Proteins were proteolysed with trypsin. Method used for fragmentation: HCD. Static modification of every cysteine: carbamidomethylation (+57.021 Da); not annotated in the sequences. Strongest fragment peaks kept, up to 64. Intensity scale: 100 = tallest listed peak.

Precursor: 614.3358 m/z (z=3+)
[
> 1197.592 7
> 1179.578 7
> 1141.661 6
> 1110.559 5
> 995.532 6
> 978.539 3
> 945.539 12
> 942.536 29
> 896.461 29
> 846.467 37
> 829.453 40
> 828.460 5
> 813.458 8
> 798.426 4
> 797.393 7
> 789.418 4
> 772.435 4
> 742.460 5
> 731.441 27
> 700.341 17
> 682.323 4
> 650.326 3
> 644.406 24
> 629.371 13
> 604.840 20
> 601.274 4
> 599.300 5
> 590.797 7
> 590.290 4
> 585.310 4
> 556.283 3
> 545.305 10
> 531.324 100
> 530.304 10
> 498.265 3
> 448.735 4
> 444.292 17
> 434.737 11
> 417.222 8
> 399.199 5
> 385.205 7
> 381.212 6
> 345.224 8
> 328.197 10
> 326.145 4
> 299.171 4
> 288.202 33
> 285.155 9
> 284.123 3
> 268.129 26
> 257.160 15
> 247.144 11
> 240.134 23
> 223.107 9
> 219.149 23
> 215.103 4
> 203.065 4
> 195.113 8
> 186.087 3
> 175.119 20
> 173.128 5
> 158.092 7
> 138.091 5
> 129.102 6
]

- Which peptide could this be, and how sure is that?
  VFQTHSPVVDSISVK[+42.0106]R (0.90)

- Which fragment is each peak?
  158.09 is y1-NH3+; 175.12 is y1+; 203.07 is internal DS; 215.10 is internal VD; 219.15 is a2+; 247.14 is b2+; 257.16 is y4-H2O++; 326.15 is internal THS; 328.20 is y2-NH3+; 345.22 is y2+; 399.20 is b7++; 444.29 is y3+; 448.74 is b8++; 498.27 is b9++; 531.32 is y4+; 590.29 is b11-H2O++; 599.30 is b11++; 644.41 is y5+; 682.32 is b6-H2O+; 700.34 is b6+; 731.44 is y6+; 789.42 is y14-NH3++; 797.39 is b7+; 828.46 is y7-H2O+; 846.47 is y7+; 896.46 is b8+; 945.54 is y8+; 995.53 is b9+; 1110.56 is b10+; 1141.66 is y10+; 1179.58 is b11-H2O+; 1197.59 is b11+

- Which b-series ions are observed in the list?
  b2, b6, b7, b8, b9, b10 and b11.

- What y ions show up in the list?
  y1, y2, y3, y4, y5, y6, y7, y8 and y10.

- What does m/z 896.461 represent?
  m/z: 896.461 | Ion: b8+ | Description: the first 8 residues (VFQTHSPV), charge 1+

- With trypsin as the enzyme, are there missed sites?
  None present.